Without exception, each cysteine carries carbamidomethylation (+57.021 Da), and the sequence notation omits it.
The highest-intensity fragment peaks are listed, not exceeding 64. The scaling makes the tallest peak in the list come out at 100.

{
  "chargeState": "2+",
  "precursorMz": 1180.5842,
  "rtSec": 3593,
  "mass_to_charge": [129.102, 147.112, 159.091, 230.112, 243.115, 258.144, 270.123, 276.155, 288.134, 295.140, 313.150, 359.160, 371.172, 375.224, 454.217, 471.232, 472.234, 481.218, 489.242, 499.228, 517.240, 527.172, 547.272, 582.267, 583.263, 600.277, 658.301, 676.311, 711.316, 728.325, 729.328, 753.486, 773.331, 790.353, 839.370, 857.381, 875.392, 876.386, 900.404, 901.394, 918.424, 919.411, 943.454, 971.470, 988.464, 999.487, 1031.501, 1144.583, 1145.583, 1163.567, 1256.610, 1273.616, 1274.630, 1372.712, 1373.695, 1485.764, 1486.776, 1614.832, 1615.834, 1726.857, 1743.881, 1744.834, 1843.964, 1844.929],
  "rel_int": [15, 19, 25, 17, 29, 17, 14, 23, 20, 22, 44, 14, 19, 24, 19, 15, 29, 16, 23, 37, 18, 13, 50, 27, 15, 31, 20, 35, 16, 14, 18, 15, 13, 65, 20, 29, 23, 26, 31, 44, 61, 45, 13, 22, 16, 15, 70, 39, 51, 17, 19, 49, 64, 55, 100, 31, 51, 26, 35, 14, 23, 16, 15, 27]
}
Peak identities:
147.11	y1 +K
276.16	y2 +E
375.22	y3 +V
547.27	y5 +GD
676.31	y6 +E
790.35	y7 +N
918.42	y8 +Q
1031.50	y9 +I
1144.58	y10 +L
1273.62	y11 +E
1372.71	y12 +V
1485.76	y13 +I
1614.83	y14 +E
1843.96	y16 +TQ
230.11	b3 +AGT
517.24	b5 +TW
875.39	b8 +TQE
988.46	b9 +I
129.10	y1-H2O
258.14	y2-H2O
472.23	y4-H2O
658.30	y6-H2O
773.33	y7-NH3
900.40	y8-H2O
901.39	y8-NH3
1256.61	y11-NH3
313.15	b4-H2O
499.23	b5-H2O
600.28	b6-H2O
728.33	b7-H2O
729.33	b7-NH3
857.38	b8-H2O
489.24	a5
270.12	internal-TW-H2O
288.13	internal-TW
159.09	imm. W
1145.58	y10 13C
1274.63	y11 13C
1486.78	y13 13C
1615.83	y14 13C
Rank 1: AGTTWTQEIVELIQNEGDVEK (confidence 0.99)
Chemical formula: C102H162N26O38; Calculated mass: 2359.1543 Da; Precursor error: -0.2 ppm; Intensity explained: 70%; Bonds covered: 15 of 20; Order not fixed by the main ion series: A1-T3, T4-W5, T6-Q7, G17-D18

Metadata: Experimental condition: run type: standard. The spectra were recorded with HCD fragmentation. The peptides are synthetic standards.